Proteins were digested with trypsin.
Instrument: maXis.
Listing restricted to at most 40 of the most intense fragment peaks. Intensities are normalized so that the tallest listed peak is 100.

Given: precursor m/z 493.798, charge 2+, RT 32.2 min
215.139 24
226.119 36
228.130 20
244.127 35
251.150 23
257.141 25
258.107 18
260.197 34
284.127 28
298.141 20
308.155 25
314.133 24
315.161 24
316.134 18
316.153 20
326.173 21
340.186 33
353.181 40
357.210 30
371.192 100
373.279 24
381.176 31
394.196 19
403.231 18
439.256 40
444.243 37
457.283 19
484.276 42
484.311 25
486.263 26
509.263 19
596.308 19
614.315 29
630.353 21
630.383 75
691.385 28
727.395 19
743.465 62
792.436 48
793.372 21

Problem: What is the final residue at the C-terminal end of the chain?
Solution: That is lysine (K).

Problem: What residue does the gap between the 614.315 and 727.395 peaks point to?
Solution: The spacing comes out at 113.080. That corresponds to leucine or isoleucine (L/I), residue mass 113.084.

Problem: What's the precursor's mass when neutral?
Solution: Taking the proton mass 1.00728 off the m/z and then multiplying by 2 gives 985.581 Da.

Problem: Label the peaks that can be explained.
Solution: 260.197 (y(2) +LK), 373.279 (y(3) +L), 630.383 (y(5) +EQ), 743.465 (y(6) +L), 244.127 (b(2) +DK), 357.210 (b(3) +L), 486.263 (b(4) +E), 614.315 (b(5) +Q), 727.395 (b(6) +L), 484.311 (y(4)-17), 226.119 (b(2)-18), 340.186 (b(3)-17), 596.308 (b(5)-18), 353.181 (internal LEQ-18), 371.192 (internal LEQ), 484.276 (internal LEQL)

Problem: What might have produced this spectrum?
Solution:
  DKLEQLLK (99%)

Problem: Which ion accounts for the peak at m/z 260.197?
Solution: m/z 260.197 is assigned as y(2), that is, the last 2 residues (LK), charge 1+.

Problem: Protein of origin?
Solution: Probable sucrose-phosphate synthase 2 (SPS2, Q9FY54), residues 350 to 357; it is shared, with other genes numbering 3.